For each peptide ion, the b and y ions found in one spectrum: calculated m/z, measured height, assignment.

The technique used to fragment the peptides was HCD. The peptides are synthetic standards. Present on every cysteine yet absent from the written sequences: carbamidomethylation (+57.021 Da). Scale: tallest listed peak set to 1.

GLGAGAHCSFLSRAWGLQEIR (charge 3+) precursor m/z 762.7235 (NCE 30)
    1058.53 ; intensité 0.80 (y19^2+)
    1056.53 ; intensité 0.04 (b20^2+)
    1030.02 ; intensité 0.13 (y18^2+)
    999.98 ; intensité 0.29 (b19^2+)
    994.50 ; intensité 0.87 (y17^2+)
    972.53 ; intensité 0.10 (y8)
    965.99 ; intensité 0.26 (y16^2+)
    935.46 ; intensité 0.09 (b18^2+)
    930.47 ; intensité 0.92 (y15^2+)
    901.49 ; intensité 0.13 (y7)
    871.43 ; intensité 0.07 (b17^2+)
    861.94 ; intensité 1.00 (y14^2+)
    811.35 ; intensité 0.03 (b9)
    786.38 ; intensité 0.06 (b15^2+)
    781.93 ; intensité 0.31 (y13^2+)
    738.41 ; intensité 0.12 (y12^2+)
    724.32 ; intensité 0.08 (b8)
    715.41 ; intensité 0.19 (y6)
    693.34 ; intensité 0.07 (b14^2+)
    664.88 ; intensité 0.09 (y11^2+)
    657.82 ; intensité 0.06 (b13^2+)
    608.33 ; intensité 0.11 (y10^2+)
    564.29 ; intensité 0.21 (b7)
    545.30 ; intensité 0.04 (y4)
    427.23 ; intensité 0.06 (b6)
    417.25 ; intensité 0.03 (y3)
    356.19 ; intensité 0.06 (b5)
    299.17 ; intensité 0.14 (b4)
    288.20 ; intensité 0.85 (y2)
    228.13 ; intensité 0.58 (b3)
    175.12 ; intensité 0.29 (y1)
    171.11 ; intensité 0.34 (b2)

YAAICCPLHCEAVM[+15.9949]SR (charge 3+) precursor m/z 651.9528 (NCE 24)
    1215.56 ; intensité 0.02 (y10)
    1005.42 ; intensité 0.02 (y8)
    895.89 ; intensité 0.22 (y15^2+)
    868.37 ; intensité 0.03 (y7)
    860.38 ; intensité 1.00 (y14^2+)
    824.86 ; intensité 0.54 (y13^2+)
    768.31 ; intensité 0.94 (y12^2+)
    688.30 ; intensité 0.19 (y11^2+)
    608.28 ; intensité 0.16 (y10^2+)
    559.76 ; intensité 0.02 (y9^2+)
    508.25 ; intensité 0.02 (y4)
    503.22 ; intensité 0.06 (y8^2+)
    419.23 ; intensité 0.04 (b4)
    306.14 ; intensité 0.28 (b3)
    235.11 ; intensité 0.33 (b2)

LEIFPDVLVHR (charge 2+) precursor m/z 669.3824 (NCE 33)
    1224.67 ; intensité 0.01 (y10)
    1095.63 ; intensité 0.13 (y9)
    982.55 ; intensité 0.27 (y8)
    835.48 ; intensité 1.00 (y7)
    814.43 ; intensité 0.01 (b7)
    738.43 ; intensité 0.09 (y6)
    623.40 ; intensité 0.21 (y5)
    612.84 ; intensité 0.01 (y10^2+)
    548.32 ; intensité 0.01 (y9^2+)
    524.33 ; intensité 0.08 (y4)
    503.29 ; intensité 0.01 (b4)
    491.78 ; intensité 0.12 (y8^2+)
    418.24 ; intensité 0.29 (y7^2+)
    411.25 ; intensité 0.05 (y3)
    369.72 ; intensité 0.01 (y6^2+)
    356.22 ; intensité 0.28 (b3)
    312.18 ; intensité 0.04 (y2)
    243.13 ; intensité 0.93 (b2)
    175.12 ; intensité 0.07 (y1)

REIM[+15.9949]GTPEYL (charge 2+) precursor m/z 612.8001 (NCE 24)
    1093.50 ; intensité 0.19 (b9)
    939.45 ; intensité 0.01 (y8)
    930.43 ; intensité 1.00 (b8)
    826.37 ; intensité 0.01 (y7)
    704.34 ; intensité 0.89 (b6)
    679.33 ; intensité 0.01 (y6)
    622.31 ; intensité 0.01 (y5)
    603.29 ; intensité 0.02 (b5)
    547.25 ; intensité 0.26 (b9^2+)
    546.27 ; intensité 0.09 (b4)
    521.26 ; intensité 0.49 (y4)
    465.72 ; intensité 0.15 (b8^2+)
    424.21 ; intensité 0.01 (y3)
    401.20 ; intensité 0.02 (b7^2+)
    399.24 ; intensité 0.03 (b3)
    352.67 ; intensité 0.03 (b6^2+)
    295.17 ; intensité 0.46 (y2)
    286.15 ; intensité 0.01 (b2)
    132.10 ; intensité 0.08 (y1)